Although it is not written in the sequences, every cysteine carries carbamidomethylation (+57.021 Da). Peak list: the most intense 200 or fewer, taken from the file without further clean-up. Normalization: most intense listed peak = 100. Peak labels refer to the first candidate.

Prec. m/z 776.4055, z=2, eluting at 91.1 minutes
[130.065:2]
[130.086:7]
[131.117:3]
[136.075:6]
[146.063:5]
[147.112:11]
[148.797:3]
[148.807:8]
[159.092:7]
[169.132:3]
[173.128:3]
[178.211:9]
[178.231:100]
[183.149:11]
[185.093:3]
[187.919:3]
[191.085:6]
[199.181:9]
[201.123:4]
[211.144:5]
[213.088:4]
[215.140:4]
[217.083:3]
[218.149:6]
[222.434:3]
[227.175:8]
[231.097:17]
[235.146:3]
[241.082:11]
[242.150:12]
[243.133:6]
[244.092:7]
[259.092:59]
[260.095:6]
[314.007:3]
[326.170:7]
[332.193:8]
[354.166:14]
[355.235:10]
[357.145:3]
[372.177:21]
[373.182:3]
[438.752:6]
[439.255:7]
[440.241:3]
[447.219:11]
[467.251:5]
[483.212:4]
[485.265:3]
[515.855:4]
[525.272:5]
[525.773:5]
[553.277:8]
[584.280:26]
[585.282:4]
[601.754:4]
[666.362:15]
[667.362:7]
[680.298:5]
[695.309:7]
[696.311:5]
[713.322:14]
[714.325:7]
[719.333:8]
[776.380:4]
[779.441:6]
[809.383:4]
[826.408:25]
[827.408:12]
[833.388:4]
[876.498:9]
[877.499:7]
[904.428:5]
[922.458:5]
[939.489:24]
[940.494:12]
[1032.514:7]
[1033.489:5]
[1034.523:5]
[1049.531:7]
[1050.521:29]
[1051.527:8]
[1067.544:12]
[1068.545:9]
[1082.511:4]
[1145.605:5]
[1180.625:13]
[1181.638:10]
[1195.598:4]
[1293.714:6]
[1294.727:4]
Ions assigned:
147.112 y(1) +K
218.149 y(2) +A
332.193 y(3) +N
447.219 y(4) +D
584.280 y(5) +H
713.322 y(6) +E
826.408 y(7) +L
939.489 y(8) +L
1067.544 y(9) +Q
1180.625 y(10) +L
1293.714 y(11) +L
259.092 b(2) +EE
372.177 b(3) +L
485.265 b(4) +L
130.086 y(1)-NH3
201.123 y(2)-NH3
695.309 y(6)-H2O
809.383 y(7)-NH3
922.458 y(8)-NH3
1049.531 y(9)-H2O
1050.521 y(9)-NH3
525.272 y(9)-H2O++
241.082 b(2)-H2O
354.166 b(3)-H2O
467.251 b(4)-H2O
231.097 a(2)
199.181 int(LL-CO)
215.140 int(EL-CO)
227.175 int(LL)
242.150 int(LQ)
243.133 int(EL)
355.235 int(LLQ)
260.095 b(2) M+1
373.182 b(3) M+1
525.773 y(9)-H2O++ M+1
585.282 y(5) M+1
696.311 y(6)-H2O M+1
714.325 y(6) M+1
827.408 y(7) M+1
940.494 y(8) M+1
1051.527 y(9)-NH3 M+1
1068.545 y(9) M+1
1181.638 y(10) M+1
1294.727 y(11) M+1
Interpretation: EELLQLLEHDNAK
Reliability: firm
Molecular formula: C67H110N18O24
Calculated mass: 1550.7940 Da
Precursor error: +1.6 ppm
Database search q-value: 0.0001
Observed mass: 1550.796 Da
Residues whose order the peaks leave open: none

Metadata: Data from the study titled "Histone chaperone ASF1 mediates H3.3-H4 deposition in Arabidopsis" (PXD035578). The sample material stems from Arabidopsis thaliana. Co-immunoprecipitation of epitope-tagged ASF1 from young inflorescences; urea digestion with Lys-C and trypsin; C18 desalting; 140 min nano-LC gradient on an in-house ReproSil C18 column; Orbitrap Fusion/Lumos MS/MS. Peptides were generated by digestion with trypsin. Fragmentation was done with HCD.